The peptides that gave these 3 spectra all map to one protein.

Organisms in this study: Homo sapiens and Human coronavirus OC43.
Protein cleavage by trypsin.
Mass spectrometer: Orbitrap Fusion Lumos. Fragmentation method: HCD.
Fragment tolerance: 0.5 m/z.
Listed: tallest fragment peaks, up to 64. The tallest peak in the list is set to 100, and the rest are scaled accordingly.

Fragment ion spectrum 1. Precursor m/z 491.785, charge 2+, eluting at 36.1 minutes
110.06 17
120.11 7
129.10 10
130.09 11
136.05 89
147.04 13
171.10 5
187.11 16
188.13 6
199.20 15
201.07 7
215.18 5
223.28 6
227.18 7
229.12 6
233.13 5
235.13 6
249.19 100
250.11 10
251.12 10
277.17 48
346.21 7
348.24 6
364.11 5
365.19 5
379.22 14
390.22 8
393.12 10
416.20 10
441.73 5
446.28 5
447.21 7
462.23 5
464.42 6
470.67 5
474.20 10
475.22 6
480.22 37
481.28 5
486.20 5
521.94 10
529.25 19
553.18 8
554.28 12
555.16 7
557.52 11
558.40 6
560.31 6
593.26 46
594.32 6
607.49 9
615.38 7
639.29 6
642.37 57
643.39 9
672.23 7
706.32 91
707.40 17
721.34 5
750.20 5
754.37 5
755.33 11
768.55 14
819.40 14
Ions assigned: 147.04 is y(1) | 393.12 is y(3) | 480.22 is y(4) | 593.26 is y(5) | 706.32 is y(6) | 819.40 is y(7) | 277.17 is b(2) | 390.22 is b(3) | 129.10 is y(1)-H2O | 130.09 is y(1)-NH3 | 229.12 is y(2)-NH3 | 462.23 is y(4)-H2O | 249.19 is a(2) | 481.28 is y(4) iso1 | 594.32 is y(5) iso1 | 707.40 is y(6) iso1
Suggested sequence: YLLLSM[Oxidation]VK
Confidence: confident, 99%
Lower-ranked matches: none

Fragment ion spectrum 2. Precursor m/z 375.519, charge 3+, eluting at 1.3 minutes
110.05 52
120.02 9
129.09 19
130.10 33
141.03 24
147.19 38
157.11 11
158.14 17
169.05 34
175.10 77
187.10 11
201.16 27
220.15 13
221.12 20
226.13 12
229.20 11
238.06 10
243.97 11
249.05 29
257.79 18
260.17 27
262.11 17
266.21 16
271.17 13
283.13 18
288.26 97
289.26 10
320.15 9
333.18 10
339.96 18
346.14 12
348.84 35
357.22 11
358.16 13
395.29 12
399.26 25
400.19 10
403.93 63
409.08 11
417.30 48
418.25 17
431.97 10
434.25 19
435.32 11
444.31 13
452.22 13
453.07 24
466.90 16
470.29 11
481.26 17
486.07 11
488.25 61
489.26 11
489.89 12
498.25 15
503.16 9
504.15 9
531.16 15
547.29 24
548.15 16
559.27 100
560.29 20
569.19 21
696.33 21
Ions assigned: 175.10 is y(1) | 288.26 is y(2) | 417.30 is y(3) | 488.25 is y(4) | 559.27 is y(5) | 696.33 is y(6) | 348.84 is y(6)^2 | 498.25 is y(9)^2 | 187.10 is b(2) | 157.11 is y(1)-H2O | 399.26 is y(3)-H2O | 169.05 is b(2)-H2O | 283.13 is b(3)-H2O | 271.17 is y(2)-NH3 or y(5)-H2O^2 | 110.05 is immonium H | 418.25 is y(3) iso1 | 489.26 is y(4) iso1 | 560.29 is y(5) iso1
Suggested sequence: EGNQHAAELR
Confidence: confident, 99%
Lower-ranked matches: none

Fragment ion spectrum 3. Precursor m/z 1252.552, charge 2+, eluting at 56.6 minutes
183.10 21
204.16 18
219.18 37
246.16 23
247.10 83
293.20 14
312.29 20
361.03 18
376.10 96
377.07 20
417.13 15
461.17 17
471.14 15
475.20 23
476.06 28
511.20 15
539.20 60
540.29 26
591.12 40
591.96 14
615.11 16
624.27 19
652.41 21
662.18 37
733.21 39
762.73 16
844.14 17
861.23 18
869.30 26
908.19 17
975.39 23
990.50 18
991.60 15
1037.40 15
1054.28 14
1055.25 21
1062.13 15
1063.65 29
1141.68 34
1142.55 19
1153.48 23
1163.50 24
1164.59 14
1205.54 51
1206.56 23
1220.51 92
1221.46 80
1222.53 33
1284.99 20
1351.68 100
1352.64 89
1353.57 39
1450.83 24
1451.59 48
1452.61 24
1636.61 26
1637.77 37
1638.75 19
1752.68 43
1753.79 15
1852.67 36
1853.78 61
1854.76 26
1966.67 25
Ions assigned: 246.16 is y(2) | 361.03 is y(3) | 476.06 is y(4) | 591.12 is y(5) | 662.18 is y(6) | 733.21 is y(7) | 861.23 is y(8) | 975.39 is y(9) | 1062.13 is y(10) | 1163.50 is y(11) | 1220.51 is y(12) | 1351.68 is y(13) | 1636.61 is y(15) | 1852.67 is y(17) | 247.10 is b(2) | 376.10 is b(3) | 539.20 is b(4) | 652.41 is b(5) | 1054.28 is b(8) | 1153.48 is b(9) | 844.14 is y(8)-NH3 | 219.18 is a(2) | 511.20 is a(4) | 624.27 is a(5) | 377.07 is b(3) iso1 | 540.29 is b(4) iso1 | 591.96 is y(5) iso1 | 1164.59 is y(11) iso1 | 1221.46 is y(12) iso1 | 1352.64 is y(13) iso1
Suggested sequence: M[Oxidation]VEYLTDWVMGTSNQAADDDVK
Confidence: confident, 99%
Lower-ranked matches: none

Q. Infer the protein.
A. Neurofibromin (NF1, P21359, Homo sapiens).